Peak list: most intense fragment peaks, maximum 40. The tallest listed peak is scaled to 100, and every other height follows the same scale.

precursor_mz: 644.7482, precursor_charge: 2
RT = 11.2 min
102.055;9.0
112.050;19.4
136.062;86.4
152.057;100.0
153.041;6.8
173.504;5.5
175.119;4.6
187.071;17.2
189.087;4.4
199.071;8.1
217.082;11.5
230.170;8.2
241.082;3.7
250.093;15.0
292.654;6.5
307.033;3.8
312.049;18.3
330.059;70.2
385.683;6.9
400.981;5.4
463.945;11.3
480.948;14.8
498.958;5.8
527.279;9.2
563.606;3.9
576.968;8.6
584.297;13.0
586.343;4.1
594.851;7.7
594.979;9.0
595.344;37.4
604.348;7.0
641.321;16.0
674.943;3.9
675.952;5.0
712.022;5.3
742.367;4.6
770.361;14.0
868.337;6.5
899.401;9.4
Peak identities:
868.337,b8
187.071,y2-H2O
527.279,b5-H3PO4
584.297,b6-H3PO4
641.321,b7-H3PO4
770.361,b8-H3PO4
899.401,b9-H3PO4
102.055,E immonium
230.170,whole tag
Top candidate: [TMT6plex]-GGGS[Phospho]GGGEESEG (90%)
PTMs: a TMT 6/10/11-plex tag on the N-terminus and phosphorylation on S4; Elemental formula: C43[13C]4H75N13[15N]O26P; Backbone bonds with an ion: 1 of 11; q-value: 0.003; Organism: Homo sapiens; Measured neutral mass: 1287.482 Da; Cleavage: one end was not made by the enzyme

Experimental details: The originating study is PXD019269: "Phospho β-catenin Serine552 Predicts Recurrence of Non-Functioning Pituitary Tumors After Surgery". The sample originates from Homo sapiens. Experimental condition: material: pituitary tumour tissue; clinical group: non-functioning pituitary tumour; extract: TiO2 phosphopeptide enrichment; tmt channels: non-invasive/non-recurrent (126), invasive (127, 129), recurrent (130); fraction: bRPLC fraction 6. Cleavage enzyme: trypsin. Run on LTQ Orbitrap, fragmented with HCD.